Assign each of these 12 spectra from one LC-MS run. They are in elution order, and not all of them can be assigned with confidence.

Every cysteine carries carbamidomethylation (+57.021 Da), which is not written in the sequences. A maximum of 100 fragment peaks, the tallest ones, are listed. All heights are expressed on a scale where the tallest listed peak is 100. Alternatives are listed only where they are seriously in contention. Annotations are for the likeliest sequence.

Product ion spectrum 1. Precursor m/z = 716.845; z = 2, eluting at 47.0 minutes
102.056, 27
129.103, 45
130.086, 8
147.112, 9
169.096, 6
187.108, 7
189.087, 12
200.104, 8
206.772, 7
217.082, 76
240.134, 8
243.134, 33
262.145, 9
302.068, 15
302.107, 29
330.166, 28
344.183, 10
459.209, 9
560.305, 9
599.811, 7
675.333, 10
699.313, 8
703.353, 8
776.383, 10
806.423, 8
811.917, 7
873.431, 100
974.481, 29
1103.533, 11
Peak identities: y1 147.112; y5 560.305; y6 675.333; y7 776.383; y8 873.431; y9 974.481; y10 1103.533; b2 217.082; b3 330.166; b4 459.209; y1-H2O 129.103; y1-NH3 130.086; a2 189.087; int(EL) 243.134; int(LET) 344.183; imm. E 102.056
Best candidate: SELETPTN(deam)GENLK
Confidence: secure, 98%
Formula: C59H97N15O26
Calculated mass: 1431.6729 Da

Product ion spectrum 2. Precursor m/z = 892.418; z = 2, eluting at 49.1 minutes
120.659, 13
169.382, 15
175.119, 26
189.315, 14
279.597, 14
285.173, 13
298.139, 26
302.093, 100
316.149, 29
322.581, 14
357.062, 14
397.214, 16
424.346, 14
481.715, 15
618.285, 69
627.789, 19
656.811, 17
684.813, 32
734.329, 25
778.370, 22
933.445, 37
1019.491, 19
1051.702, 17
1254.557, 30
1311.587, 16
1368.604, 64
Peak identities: y1 175.119; y5 618.285; y8 933.445; y11 1254.557; y11 2+ 627.789; y12 1311.587; y13 1368.604; y13 2+ 684.813; b3 316.149; b3-H2O 298.139; b4-H2O 397.214
Best candidate: DLSVGGPSHSLDAENER via the M+1 peak
Confidence: probable, 90%
Formula: C72H115N23O30
Calculated mass: 1781.8180 Da

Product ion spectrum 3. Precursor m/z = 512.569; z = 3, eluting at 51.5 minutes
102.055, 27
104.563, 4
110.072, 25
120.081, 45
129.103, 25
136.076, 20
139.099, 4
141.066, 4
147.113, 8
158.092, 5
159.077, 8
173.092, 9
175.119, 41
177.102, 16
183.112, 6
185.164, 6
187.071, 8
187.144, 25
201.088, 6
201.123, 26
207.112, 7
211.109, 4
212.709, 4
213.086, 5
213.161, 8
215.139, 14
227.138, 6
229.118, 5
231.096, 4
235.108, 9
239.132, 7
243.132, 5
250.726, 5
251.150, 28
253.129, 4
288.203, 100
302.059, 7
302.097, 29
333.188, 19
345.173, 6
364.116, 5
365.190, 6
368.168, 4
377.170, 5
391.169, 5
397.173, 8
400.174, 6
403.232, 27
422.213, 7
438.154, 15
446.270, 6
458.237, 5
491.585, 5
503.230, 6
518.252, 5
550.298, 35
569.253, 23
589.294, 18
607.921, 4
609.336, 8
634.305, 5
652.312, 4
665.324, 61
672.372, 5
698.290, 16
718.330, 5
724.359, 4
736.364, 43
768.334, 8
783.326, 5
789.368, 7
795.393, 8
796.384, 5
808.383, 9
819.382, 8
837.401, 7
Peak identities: y1 175.119; y2 288.203; y3 403.232; y4 550.298; y5 665.324; y6 736.364; y7 837.401; b2 251.150; b3 365.190; b4 422.213; b5 569.253; b6 698.290; b7 2+ 400.174; y1-NH3 158.092; b7-H2O 2+ 391.169; int(AD-CO) 159.077; int(TA) 173.092; int(AD) 187.071; int(DL-CO) 201.123; int(ET-H2O) 213.086; int(DL) 229.118; int(ET) 231.096; imm. E 102.055; imm. H 110.072; imm. F 120.081
Best candidate: LHNGM(ox)ETADFDLR via the M+1 peak
Confidence: secure, 99%
Formula: C64H99N19O23S
Calculated mass: 1533.6882 Da

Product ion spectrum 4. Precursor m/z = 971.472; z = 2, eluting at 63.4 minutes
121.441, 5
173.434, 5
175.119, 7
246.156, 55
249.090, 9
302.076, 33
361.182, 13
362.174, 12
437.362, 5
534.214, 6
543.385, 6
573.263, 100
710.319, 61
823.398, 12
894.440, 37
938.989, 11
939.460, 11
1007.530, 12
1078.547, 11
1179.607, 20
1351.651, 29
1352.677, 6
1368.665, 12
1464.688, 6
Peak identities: y1 175.119; y2 246.156; y3 361.182; y5 573.263; y6 710.319; y7 823.398; y8 894.440; y9 1007.530; y10 1078.547; y11 1179.607; y13 1351.651; b13 1368.665; int(TM(ox)) 249.090; int(TM(ox)L) 362.174
Best candidate: VETM(ox)LGDTAIAIHPDDAR via the M+1 peak
Confidence: secure, 99%
Formula: C81H133N23O30S
Calculated mass: 1939.9309 Da

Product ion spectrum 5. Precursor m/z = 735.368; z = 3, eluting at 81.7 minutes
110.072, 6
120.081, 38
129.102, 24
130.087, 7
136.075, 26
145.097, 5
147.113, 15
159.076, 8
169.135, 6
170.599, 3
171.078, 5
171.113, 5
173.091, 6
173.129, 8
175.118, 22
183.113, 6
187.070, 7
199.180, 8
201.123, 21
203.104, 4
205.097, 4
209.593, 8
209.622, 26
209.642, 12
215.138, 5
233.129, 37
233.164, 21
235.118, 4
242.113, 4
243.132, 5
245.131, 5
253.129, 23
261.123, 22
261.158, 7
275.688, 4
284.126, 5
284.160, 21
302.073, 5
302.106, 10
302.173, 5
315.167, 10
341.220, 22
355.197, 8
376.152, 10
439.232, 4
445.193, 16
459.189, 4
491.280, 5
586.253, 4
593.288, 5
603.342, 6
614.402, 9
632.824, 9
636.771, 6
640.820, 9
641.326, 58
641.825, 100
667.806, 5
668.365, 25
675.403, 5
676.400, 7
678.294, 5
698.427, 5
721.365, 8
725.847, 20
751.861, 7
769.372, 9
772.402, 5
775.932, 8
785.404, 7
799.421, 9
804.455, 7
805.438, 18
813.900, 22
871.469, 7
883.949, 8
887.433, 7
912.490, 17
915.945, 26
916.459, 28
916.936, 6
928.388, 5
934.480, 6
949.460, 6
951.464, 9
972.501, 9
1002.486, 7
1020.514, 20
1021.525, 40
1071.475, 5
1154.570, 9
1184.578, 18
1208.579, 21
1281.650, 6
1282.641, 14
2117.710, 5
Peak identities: y1 175.118; y3 439.232; y6 772.402; y7 871.469; y8 972.501; y13 2+ 785.404; y14 2+ 813.900; y15 2+ 887.433; y16 2+ 915.945; y17 2+ 951.464; b2 201.123; b3 302.173; y16-CH4SO 2+ 883.949; b2-H2O 183.113; b3-H2O 284.160; b4-H2O 355.197; a2 173.129; imm. H 110.072; imm. F 120.081; imm. Y 136.075
Best candidate: LSTAGFGEAM(ox)LHTVGYIYTR via the M+1 peak
Confidence: secure, 98%
Formula: C99H151N25O30S
Calculated mass: 2202.0779 Da
Protein: (thale cress) hypothetical protein (At4g39150, A0A384LIF6)

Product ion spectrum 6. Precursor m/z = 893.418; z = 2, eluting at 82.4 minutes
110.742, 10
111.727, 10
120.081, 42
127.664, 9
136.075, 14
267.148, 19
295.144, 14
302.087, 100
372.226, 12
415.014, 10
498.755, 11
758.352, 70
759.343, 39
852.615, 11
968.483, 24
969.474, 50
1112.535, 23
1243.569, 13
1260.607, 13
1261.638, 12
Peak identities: y6 758.352; y8 968.483; y10 1112.535; b2 295.144; a2 267.148; imm. F 120.081
Best candidate: FFTEFGSPIPENENR via the M+2 peak
Confidence: probable, 90%
Formula: C81H114N20O26
Calculated mass: 1782.8213 Da

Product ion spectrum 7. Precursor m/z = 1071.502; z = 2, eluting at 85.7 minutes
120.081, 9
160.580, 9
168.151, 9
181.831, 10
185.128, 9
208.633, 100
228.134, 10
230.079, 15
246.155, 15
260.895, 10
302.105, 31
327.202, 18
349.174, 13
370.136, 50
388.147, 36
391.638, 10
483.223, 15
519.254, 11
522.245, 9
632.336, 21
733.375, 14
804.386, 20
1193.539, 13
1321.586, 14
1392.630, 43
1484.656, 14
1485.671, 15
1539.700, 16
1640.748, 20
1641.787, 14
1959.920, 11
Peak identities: y2 246.155; y5 519.254; y6 632.336; y8 804.386; y11 1193.539; y12 1321.586; y13 1392.630; y14 1539.700; y15 1640.748; b2 230.079; b4 388.147; b4-H2O 370.136; b5-H2O 483.223; imm. F 120.081
Best candidate: NDGTITFAQEM(ox)LGDLSGEAR via the M+1 peak
Confidence: secure, 99%
Formula: C88H141N25O35S
Calculated mass: 2139.9743 Da

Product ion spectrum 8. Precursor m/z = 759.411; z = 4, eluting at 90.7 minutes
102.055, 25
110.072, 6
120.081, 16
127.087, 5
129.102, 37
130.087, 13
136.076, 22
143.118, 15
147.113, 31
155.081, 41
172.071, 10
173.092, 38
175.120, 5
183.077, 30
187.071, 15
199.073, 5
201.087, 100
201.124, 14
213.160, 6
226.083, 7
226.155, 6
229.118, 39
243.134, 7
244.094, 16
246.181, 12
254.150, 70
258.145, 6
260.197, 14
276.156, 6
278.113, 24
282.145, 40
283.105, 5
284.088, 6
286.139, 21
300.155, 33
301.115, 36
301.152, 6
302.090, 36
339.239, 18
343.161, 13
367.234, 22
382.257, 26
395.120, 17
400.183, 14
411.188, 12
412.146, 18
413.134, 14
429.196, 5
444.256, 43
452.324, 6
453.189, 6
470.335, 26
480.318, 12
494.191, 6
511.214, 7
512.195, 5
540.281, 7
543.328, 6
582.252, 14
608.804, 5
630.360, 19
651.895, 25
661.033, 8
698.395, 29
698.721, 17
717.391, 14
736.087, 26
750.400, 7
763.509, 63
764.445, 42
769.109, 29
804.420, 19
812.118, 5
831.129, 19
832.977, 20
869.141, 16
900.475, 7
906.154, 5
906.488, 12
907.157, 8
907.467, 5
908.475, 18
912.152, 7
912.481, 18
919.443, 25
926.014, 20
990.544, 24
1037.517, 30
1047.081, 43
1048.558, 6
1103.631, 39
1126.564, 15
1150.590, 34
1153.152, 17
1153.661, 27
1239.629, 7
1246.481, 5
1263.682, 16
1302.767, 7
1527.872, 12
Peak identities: y1 147.113; y2 260.197; y4 470.335; y7 763.509; y7 2+ 382.257; y12 1302.767; y12 2+ 651.895; y14 1527.872; y14 2+ 764.445; y15 2+ 832.977; y16 2+ 926.014; y17 2+ 990.544; y18 2+ 1047.081; y18 3+ 698.395; y19 2+ 1103.631; y19 3+ 736.087; y20 2+ 1153.152; y20 3+ 769.109; y21 3+ 812.118; y22 3+ 831.129; y23 3+ 869.141; y24 3+ 912.152; b2 201.087; b3 300.155; b4 429.196; y1-H2O 129.102; y1-NH3 130.087; y4-H2O 452.324; b2-H2O 183.077; b3-H2O 282.145; b4-H2O 411.188; b6-H2O 582.252; b10-NH3 1037.517; a1 102.055; a2 173.092; int(PG-CO) 127.087; int(PG) 155.081; int(NG) 172.071; int(GE) 187.071; int(VE-CO) 201.124; int(VL) 213.160; int(EN-H2O) 226.083; int(KP) 226.155; int(VE) 229.118; int(LE) 243.134; int(EN) 244.094; int(EK) 258.145; int(ENG-H2O) 283.105; int(GEV) 286.139; int(ENG) 301.115; int(VEN) 343.161; int(VENG) 400.183; int(EWH) 453.189; int(PGQEK) 540.281; imm. H 110.072; y24 3+ 13C 912.481; y20 2+ 13C 1153.661
Best candidate: EAVENGEVLLEWHPQPGQEKPPVPLLK via the M+1 peak
Confidence: probable, 95%
Next best: EAVEN(deam)GEVLLEWHPQPGQEKPPVPLLK, outside chance, 5%
Formula: C139H217N35O41
Calculated mass: 3032.5971 Da

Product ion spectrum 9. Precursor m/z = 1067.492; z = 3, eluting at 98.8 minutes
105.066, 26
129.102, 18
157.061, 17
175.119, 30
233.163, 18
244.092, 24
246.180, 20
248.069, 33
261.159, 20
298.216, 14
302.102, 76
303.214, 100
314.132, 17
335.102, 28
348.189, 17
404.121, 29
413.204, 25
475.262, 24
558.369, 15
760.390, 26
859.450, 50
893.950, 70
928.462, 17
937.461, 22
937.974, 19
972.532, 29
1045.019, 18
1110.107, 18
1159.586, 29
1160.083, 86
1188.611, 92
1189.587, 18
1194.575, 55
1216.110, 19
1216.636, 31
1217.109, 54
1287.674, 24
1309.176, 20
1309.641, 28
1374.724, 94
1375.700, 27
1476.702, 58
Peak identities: y1 175.119; y2 303.214; y4 475.262; y18 2+ 1045.019; y20 2+ 1160.083; y21 2+ 1216.636; y23 2+ 1309.641; y26 2+ 1476.702; b2 248.069; b3 335.102; b4-H2O 404.121
Best candidate: SCSSCGEITEN(deam)FVLSDLRLPDVEDGDKR via the M+1 peak
Confidence: probable, 85%
Formula: C131H211N37O52S2
Calculated mass: 3198.4445 Da

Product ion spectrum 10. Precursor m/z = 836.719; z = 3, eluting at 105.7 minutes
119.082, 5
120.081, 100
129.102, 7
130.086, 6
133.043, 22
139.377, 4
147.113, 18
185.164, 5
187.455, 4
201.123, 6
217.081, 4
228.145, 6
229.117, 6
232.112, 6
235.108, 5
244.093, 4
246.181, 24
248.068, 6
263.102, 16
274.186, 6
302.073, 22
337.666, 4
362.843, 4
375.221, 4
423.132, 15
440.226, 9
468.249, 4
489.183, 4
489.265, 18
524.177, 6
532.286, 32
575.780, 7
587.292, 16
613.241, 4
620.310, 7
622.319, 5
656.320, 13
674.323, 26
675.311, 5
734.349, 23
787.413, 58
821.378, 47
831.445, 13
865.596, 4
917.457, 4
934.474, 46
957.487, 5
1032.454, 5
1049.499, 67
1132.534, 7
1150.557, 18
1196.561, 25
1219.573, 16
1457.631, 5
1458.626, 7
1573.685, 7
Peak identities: y1 147.113; y2 246.181; y3 375.221; y4 489.265; y5 620.310; y6 734.349; y7 821.378; y10 1196.561; b2 228.145; b4 440.226; b5 587.292; b6 674.323; b6 2+ 337.666; b7 787.413; b8 934.474; b9 1049.499; b10 1150.557; b10 2+ 575.780; y1-H2O 129.102; y1-NH3 130.086; y9-NH3 1032.454; b6-H2O 656.320; b8-NH3 917.457; b10-H2O 1132.534; int(SL) 201.123; int(DT) 217.081; int(DL) 229.117; int(FS) 235.108; int(NE) 244.093; int(DF) 263.102; int(CFD) 423.132; int(FDTC) 524.177; imm. F 120.081; imm. C(cam) 133.043
Best candidate: RAPDFSLFDTCFDLSNMNEVK via the M+2 peak
Confidence: secure, 99%
Formula: C109H164N28O36S2
Calculated mass: 2505.1304 Da

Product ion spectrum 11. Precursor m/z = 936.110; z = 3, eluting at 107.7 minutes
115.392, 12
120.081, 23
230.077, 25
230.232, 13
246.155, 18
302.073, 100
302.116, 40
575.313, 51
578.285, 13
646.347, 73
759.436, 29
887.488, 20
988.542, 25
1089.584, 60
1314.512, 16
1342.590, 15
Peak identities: y2 246.155; y5 575.313; y6 646.347; y7 759.436; y8 887.488; y9 988.542; y10 1089.584; b2 230.077; imm. F 120.081
Best candidate: N(deam)NYNDDLSKEFGMSVTTQLASIEAR via the M+2 peak
Confidence: uncertain, 50%
Next best: NN(deam)YNDDLSKEFGMSVTTQLASIEAR via the M+2 peak, outside chance, 35%

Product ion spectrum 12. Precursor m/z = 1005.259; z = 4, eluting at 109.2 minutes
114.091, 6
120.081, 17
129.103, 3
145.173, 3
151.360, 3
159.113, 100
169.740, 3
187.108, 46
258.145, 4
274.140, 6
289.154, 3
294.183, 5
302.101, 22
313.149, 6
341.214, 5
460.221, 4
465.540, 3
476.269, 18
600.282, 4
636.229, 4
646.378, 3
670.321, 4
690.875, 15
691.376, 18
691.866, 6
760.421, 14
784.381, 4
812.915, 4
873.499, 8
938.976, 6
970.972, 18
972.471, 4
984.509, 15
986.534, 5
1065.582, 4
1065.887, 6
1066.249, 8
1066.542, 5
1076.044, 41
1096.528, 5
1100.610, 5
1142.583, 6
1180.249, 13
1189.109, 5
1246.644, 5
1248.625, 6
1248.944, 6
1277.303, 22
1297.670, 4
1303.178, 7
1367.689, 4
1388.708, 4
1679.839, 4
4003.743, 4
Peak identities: y4 476.269; y6 646.378; y7 760.421; y8 873.499; y17 2+ 970.972; y19 2+ 1076.044; y22 2+ 1246.644; y23 2+ 1303.178; y29 3+ 1065.887; y31 3+ 1142.583; y34 3+ 1248.625; b2 187.108; b3 274.140; y1-H2O 129.103; y2-H2O 258.145; y17-CH4SO 2+ 938.976; b4-H2O 313.149; b5-H2O 460.221; a2 159.113; imm. F 120.081
Best candidate: SVSGFNDDPSVHGILVQ(deam)LPLPSHM(ox)DEQNILNAVSIEK via the M+1 peak
Confidence: uncertain, 45%
Next best: SVSGFNDDPSVHGILVQLPLPSHM(ox)DEQNILNAVSIEK via the M+2 peak, uncertain, 45%
Protein: Bifunctional protein FolD 4, chloroplastic (FOLD4, O65271)

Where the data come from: The sample material stems from Arabidopsis thaliana. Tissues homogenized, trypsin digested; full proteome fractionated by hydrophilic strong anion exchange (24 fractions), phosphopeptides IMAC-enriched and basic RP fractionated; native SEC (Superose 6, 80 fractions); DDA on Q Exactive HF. Conditions of this sample: strain: Columbia-0; genotype: wild type. Digestion: trypsin. The peptide ions were fragmented by HCD; the mass spectrometer was Q Exactive HF.